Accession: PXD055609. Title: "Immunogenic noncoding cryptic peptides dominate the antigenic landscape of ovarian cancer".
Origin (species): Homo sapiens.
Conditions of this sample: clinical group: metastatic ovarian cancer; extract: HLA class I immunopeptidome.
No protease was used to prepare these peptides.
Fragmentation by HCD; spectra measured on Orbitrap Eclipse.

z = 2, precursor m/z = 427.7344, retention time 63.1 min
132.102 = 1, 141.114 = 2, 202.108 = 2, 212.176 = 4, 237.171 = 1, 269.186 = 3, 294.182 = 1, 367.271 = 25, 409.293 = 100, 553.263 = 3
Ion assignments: y1 +L at 132.102
Best candidate: VAPPVSGDL
Est. probability: 60%
Measured neutral mass: 853.454 Da